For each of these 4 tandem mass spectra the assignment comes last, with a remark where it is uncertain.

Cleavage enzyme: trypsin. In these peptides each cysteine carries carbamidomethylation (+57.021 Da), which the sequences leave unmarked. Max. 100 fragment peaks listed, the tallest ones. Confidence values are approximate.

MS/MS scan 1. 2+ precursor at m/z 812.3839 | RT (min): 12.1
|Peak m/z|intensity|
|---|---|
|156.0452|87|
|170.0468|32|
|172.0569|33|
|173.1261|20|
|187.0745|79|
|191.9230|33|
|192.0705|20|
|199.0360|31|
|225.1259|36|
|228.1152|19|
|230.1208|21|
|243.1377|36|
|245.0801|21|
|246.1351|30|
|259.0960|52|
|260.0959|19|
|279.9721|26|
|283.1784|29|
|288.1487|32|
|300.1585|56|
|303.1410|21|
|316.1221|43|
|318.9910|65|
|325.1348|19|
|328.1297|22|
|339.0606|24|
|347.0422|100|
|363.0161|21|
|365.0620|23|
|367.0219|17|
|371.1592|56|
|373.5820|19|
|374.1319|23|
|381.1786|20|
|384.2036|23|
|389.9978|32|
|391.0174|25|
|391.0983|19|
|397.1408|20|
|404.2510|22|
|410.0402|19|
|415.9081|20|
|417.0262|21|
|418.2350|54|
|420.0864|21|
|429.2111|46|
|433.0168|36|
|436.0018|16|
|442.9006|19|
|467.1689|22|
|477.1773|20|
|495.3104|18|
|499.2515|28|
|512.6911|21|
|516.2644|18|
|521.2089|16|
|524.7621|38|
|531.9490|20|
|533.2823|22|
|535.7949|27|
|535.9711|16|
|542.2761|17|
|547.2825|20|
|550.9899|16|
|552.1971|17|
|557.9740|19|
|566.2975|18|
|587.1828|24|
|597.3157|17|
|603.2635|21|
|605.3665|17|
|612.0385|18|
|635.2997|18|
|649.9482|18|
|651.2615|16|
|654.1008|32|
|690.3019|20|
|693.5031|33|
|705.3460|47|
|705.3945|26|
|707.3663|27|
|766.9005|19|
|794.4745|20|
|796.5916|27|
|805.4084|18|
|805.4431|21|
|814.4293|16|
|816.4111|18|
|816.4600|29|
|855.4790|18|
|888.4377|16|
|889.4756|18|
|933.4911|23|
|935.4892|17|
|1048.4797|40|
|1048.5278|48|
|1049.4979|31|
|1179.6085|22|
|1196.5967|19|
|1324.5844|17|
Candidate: LGEEFDEVTADDRK (fairly confident, 90%)
Assignments:
- b3, 300.1585
- y3, 418.2350
- y6, 705.3460
- y9, 1048.4797
- y11, 1324.5844

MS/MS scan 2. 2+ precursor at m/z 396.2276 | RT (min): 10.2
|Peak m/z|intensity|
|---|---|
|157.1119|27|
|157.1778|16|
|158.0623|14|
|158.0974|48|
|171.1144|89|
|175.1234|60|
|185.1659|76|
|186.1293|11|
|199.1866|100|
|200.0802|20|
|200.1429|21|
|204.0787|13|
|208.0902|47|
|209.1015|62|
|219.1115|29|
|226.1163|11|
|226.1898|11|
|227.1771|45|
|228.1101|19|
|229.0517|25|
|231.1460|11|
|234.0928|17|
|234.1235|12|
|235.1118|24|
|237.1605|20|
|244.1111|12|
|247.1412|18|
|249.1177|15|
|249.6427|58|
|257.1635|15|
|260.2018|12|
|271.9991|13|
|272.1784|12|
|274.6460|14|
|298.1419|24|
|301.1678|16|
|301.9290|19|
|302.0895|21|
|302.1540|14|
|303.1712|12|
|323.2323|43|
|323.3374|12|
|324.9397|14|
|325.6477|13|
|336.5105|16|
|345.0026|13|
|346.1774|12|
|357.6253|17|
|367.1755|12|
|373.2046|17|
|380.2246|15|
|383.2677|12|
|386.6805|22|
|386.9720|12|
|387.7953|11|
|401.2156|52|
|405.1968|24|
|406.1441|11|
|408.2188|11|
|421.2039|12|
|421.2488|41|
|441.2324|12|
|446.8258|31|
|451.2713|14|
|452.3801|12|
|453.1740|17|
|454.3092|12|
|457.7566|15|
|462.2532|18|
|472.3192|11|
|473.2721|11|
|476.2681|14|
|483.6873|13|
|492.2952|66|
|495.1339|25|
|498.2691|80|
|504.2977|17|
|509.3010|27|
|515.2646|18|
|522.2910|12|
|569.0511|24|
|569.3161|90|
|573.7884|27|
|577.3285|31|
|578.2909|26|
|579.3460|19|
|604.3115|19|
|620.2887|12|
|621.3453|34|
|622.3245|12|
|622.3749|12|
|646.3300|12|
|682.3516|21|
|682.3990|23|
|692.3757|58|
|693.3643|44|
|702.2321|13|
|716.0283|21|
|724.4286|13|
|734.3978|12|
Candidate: VAEAFVR (fairly confident, 90%)
Assignments:
- b2, 171.1144
- y4, 492.2952
- y6, 692.3757
- y3, 421.2488
- y5, 621.3453
- y5-NH3, 604.3115
- y2-NH3, 257.1635

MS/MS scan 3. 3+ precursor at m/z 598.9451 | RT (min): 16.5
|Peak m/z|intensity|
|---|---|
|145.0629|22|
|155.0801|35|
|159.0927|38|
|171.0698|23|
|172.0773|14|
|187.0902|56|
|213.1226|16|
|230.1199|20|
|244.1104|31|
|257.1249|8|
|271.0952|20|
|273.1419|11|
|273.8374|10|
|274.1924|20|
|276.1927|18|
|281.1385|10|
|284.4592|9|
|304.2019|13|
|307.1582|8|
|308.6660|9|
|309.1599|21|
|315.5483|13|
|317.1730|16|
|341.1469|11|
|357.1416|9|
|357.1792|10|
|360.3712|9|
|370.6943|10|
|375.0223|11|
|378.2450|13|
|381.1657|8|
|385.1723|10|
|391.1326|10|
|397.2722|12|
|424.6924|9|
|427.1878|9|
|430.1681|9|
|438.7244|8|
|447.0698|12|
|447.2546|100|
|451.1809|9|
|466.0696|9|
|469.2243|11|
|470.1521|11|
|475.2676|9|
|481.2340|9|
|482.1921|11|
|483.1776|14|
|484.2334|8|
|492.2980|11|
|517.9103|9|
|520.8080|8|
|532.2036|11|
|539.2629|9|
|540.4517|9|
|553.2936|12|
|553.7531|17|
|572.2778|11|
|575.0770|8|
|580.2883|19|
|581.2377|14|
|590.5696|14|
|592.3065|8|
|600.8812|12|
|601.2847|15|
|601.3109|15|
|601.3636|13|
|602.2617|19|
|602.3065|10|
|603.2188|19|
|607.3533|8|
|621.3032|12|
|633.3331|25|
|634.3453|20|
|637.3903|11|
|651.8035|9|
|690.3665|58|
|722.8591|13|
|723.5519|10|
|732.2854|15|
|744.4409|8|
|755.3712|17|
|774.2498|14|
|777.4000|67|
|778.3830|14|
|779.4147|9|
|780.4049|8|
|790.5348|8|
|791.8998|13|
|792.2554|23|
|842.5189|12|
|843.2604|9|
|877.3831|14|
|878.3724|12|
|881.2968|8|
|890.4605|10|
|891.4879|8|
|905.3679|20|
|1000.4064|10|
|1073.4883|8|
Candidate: unidentified

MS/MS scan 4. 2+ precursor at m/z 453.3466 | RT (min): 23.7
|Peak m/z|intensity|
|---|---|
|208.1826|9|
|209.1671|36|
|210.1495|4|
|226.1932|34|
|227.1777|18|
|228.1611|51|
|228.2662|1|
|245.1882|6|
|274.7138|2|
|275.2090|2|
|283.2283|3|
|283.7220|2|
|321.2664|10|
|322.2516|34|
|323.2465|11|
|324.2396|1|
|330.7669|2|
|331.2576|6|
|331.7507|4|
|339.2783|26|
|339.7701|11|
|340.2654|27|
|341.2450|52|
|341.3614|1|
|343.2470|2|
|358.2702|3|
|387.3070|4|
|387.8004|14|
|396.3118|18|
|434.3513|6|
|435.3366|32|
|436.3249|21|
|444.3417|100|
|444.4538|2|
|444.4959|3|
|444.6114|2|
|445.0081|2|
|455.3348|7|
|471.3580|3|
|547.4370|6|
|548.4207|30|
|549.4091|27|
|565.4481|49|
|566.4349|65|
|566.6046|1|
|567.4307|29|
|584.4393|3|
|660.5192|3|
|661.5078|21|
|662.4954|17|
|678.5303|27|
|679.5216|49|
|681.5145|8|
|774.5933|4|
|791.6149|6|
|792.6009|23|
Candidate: unassigned